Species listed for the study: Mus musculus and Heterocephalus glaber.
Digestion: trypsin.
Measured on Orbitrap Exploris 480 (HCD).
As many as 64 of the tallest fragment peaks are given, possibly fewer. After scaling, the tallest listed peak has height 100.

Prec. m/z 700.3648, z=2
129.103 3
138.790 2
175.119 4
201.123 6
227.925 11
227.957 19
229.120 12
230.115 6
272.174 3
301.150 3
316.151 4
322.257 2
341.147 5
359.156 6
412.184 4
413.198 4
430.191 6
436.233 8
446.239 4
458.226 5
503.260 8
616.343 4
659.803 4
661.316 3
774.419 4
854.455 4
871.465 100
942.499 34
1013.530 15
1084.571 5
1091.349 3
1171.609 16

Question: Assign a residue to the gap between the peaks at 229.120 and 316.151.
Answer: Gap of 87.031 observed, consistent with residue mass 87.032 for serine (S).

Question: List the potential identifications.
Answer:
* VESAAAPASLGPSSR (secure)

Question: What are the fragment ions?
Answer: y1 at 175.119 | y4 at 446.239 | y5 at 503.260 | y6 at 616.343 | y8 at 774.419 | y9 at 871.465 | y9²⁺ at 436.233 | y10 at 942.499 | y11 at 1013.530 | y12 at 1084.571 | y13 at 1171.609 | b2 at 229.120 | b3 at 316.151 | b5 at 458.226 | a2 at 201.123 | SAA internal at 230.115 | SAAA internal at 301.150 | ESAA internal at 359.156

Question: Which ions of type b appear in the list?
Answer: b2, b3 and b5.